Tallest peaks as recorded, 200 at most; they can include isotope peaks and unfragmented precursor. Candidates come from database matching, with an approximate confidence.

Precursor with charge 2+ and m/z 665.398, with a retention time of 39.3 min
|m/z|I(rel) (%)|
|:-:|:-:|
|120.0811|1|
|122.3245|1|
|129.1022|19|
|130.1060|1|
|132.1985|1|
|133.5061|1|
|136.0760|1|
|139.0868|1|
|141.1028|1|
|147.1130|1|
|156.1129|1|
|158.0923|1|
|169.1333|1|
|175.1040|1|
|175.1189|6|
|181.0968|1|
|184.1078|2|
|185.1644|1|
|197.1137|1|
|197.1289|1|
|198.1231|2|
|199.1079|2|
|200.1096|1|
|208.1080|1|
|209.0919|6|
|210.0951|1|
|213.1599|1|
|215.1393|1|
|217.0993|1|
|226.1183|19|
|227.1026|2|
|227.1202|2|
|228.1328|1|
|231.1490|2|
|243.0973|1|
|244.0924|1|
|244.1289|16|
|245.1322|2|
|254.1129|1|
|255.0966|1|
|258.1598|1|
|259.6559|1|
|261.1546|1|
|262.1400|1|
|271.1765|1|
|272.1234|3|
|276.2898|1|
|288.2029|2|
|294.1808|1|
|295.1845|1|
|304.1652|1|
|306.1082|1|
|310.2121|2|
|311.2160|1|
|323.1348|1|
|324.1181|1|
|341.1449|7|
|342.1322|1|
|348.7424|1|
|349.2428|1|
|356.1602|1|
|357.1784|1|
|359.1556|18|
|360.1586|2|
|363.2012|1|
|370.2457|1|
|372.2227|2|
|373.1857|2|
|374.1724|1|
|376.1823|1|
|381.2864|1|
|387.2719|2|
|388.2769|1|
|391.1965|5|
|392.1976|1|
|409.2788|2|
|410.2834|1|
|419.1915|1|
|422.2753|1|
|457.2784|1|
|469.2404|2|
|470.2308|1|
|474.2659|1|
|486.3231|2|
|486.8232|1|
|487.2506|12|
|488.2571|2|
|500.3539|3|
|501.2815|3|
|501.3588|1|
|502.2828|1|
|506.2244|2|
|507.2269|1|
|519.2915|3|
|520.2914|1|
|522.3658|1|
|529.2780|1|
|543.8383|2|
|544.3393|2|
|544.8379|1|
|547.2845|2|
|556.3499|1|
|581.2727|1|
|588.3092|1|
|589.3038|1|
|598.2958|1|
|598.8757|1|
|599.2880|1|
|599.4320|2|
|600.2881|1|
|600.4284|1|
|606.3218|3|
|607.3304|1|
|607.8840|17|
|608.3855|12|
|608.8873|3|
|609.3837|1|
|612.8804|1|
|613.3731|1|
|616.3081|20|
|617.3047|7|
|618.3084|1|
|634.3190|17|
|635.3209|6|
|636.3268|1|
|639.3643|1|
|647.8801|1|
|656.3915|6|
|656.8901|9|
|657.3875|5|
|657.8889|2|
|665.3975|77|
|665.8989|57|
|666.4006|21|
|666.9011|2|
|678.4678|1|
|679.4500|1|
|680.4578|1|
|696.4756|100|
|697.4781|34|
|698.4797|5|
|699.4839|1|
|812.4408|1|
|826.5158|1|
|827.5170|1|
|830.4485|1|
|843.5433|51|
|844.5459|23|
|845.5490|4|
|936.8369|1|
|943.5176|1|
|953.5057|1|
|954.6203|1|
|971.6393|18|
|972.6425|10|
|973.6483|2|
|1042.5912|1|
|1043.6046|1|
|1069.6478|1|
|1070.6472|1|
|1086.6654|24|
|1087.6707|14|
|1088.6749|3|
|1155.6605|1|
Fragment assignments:
120.08,immonium F
158.09,y1-NH3
169.13,int. PV-CO
175.12,y1
185.16,int. VL-CO
197.13,int. PV
213.16,int. VL
226.12,b2-H2O
227.10,b2-NH3
227.12,b2-H2O isotope
244.13,b2
245.13,b2 isotope
271.18,y2-NH3
288.20,y2
310.21,int. PVL
311.22,int. PVL isotope
341.14,b3-H2O
342.13,b3-NH3
348.74,y6^2
349.24,y6^2 isotope
359.16,b3
360.16,b3 isotope
370.25,y3-NH3
372.22,int. KDK
387.27,y3
388.28,y3 isotope
391.20,int. DKF
392.20,int. DKF isotope
409.28,int. PVLV
410.28,int. PVLV isotope
422.28,y7^2
457.28,int. FPVL
469.24,b4-H2O
486.32,y8^2
486.82,y8^2 isotope
487.25,b4
488.26,b4 isotope
500.35,y4
501.36,y4 isotope
519.29,int. KDKF
520.29,int. KDKF isotope
522.37,int. PVLVL
543.84,y9^2
544.34,y9^2 isotope
544.84,y9^2 2nd isotope
598.88,y10-H2O^2
606.32,a5
607.33,a5 isotope
607.88,y10^2
608.39,y10^2 isotope
608.89,y10^2 2nd isotope
609.38,y10^2 3rd isotope
616.31,b5-H2O
634.32,b5
635.32,b5 isotope
636.33,b5 2nd isotope
656.39,p-H2O^2
656.89,p-NH3^2
657.39,p-NH3^2 isotope
657.89,p-NH3^2 2nd isotope
665.40,p^2
665.90,p^2 isotope
666.40,p^2 2nd isotope
666.90,p^2 3rd isotope
679.45,y6-NH3
680.46,y6-NH3 isotope
696.48,y6
697.48,y6 isotope
698.48,y6 2nd isotope
699.48,y6 3rd isotope
826.52,y7-NH3
827.52,y7-NH3 isotope
843.54,y7
844.55,y7 isotope
845.55,y7 2nd isotope
943.52,b8
954.62,y8-NH3
971.64,y8
972.64,y8 isotope
973.65,y8 2nd isotope
1042.59,b9
1069.65,y9-NH3
1070.65,y9-NH3 isotope
1086.67,y9
1087.67,y9 isotope
1088.67,y9 2nd isotope
Best match: DKDKFPVLVLR (prob. 99%)
Modifications: none | Bond coverage: 9 of 10 | Source protein: Protocadherin alpha-10 (PCDHA10, Q9Y5I2) | Position in protein: 186-196 | Protein's organism: Homo sapiens | Residues the ladder does not order: P6-V7

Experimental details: The sample derives from Homo sapiens. Digestion: trypsin. Fragmentation technique: HCD.